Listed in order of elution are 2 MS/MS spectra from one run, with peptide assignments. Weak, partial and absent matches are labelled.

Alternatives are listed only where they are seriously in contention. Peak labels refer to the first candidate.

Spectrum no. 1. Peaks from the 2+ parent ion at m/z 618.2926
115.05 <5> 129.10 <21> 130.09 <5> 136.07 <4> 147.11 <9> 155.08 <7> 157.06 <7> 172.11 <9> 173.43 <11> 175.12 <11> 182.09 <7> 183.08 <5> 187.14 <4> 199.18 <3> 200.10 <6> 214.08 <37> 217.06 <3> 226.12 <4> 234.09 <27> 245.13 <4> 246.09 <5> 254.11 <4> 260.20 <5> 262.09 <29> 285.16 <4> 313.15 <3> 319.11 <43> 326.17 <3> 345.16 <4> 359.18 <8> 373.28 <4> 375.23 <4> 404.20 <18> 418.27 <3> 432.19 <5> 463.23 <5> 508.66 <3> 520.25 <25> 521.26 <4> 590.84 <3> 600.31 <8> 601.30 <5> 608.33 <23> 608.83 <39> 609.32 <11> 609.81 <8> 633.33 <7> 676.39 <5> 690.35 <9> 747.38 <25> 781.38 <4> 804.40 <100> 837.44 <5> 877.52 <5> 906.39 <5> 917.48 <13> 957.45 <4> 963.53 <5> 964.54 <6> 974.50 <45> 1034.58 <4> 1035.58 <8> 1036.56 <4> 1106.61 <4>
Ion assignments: no ion series assigned
Suggested sequence: no confident match

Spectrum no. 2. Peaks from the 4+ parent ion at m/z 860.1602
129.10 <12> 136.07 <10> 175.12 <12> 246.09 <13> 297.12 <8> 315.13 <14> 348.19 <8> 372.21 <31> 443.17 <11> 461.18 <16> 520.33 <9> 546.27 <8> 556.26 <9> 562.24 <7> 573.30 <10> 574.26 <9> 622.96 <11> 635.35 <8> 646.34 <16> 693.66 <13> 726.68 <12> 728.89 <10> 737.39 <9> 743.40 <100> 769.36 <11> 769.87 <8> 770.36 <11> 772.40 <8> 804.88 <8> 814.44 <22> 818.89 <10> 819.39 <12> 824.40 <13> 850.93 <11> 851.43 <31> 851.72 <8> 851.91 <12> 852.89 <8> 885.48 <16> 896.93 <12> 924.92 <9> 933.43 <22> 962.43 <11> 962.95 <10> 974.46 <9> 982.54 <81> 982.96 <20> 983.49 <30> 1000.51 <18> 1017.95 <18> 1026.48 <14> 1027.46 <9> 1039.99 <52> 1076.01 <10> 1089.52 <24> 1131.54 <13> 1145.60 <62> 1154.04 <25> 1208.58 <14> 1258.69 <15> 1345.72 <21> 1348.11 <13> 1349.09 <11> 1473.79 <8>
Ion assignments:
mz,ion
175.12,y1 +R
646.34,y6
743.40,y7 +P
372.21,y7++
814.44,y8 +A
885.48,y9 +A
1000.51,y10 +D
1131.54,y11 +M
769.36,b13++
818.89,b14++ +V
546.27,b14+++
933.43,b17++ +GGD
982.96,b18++ +V
1039.99,b19++ +N
693.66,b19+++
1089.52,b20++ +V
726.68,b20+++
1154.04,b21++ +E
851.72,b23+++ +MD
1348.11,b25++ +AA
924.92,b17-NH3++
974.46,b18-NH3++
246.09,int. MN
819.39,b14++ 13C
Suggested sequence: KNHEEEMNALRGQVGGDVNVEMDAAPGVDLSR
Reliability: good, 90%
Molecular formula: C140H229N45O52S2 | Share of listed intensity explained: 45% | Cleavages seen: 13 of 31 | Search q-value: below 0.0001 | Organism: Homo sapiens | Residues the ladder does not order: K1-Q13, G15-D17, G27-S31

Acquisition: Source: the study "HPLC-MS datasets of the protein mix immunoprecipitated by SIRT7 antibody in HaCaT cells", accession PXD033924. The biological material was derived from Homo sapiens. Experimental condition: strain: HaCaT; material: keratinocyte cell lysate; medium: DMEM with 10% fetal bovine serum. The sample was digested using trypsin. Instrument used: Orbitrap Fusion. Fragmentation used: HCD.